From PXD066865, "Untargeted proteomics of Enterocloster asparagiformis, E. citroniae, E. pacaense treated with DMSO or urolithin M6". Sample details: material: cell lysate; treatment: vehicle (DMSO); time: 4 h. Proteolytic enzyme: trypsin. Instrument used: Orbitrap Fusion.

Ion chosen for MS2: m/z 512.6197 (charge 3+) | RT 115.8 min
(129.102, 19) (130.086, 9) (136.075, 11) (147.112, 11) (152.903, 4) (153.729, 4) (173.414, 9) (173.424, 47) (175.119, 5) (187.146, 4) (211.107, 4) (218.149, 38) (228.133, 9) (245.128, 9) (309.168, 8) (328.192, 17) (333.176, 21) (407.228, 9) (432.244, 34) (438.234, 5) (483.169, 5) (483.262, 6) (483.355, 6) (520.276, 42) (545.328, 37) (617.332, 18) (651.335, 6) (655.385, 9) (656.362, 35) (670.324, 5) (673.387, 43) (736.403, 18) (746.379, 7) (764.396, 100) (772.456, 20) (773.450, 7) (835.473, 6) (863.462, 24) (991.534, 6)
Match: KYDLPFVQLVDAK
Est. probability: 0.99
Alternative assignments: none
Modifications: none
Chemical formula: C73H114N16O20
Calculated monoisotopic mass: 1534.8395 Da
Precursor error: -1.5 ppm
Intensity explained: 80%
Cleavages seen: 9 of 12
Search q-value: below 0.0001
Species: [Clostridium] asparagiforme
Precursor neutral mass: 1534.837 Da
Peak identities:
(129.102, 19)(y1-H2O) (130.086, 9)(y1-NH3) (136.075, 11)(imm(Y)) (147.112, 11)(y1) (152.903, 4)(?) (153.729, 4)(?) (173.414, 9)(?) (173.424, 47)(?) (175.119, 5)(?) (187.146, 4)(?) (211.107, 4)(?) (218.149, 38)(y2) (228.133, 9)(int. VQ) (245.128, 9)(int. PF) (309.168, 8)(b5++) (328.192, 17)(y6-H2O++) (333.176, 21)(y3) (407.228, 9)(?) (432.244, 34)(y4) (438.234, 5)(?) (483.169, 5)(?) (483.262, 6)(?) (483.355, 6)(?) (520.276, 42)(b4) (545.328, 37)(y5) (617.332, 18)(b5) (651.335, 6)(b11-NH3++) (655.385, 9)(?) (656.362, 35)(y6-NH3) (670.324, 5)(?) (673.387, 43)(y6) (736.403, 18)(a6) (746.379, 7)(b6-H2O) (764.396, 100)(b6) (772.456, 20)(y7) (773.450, 7)(?) (835.473, 6)(a7) (863.462, 24)(b7) (991.534, 6)(?)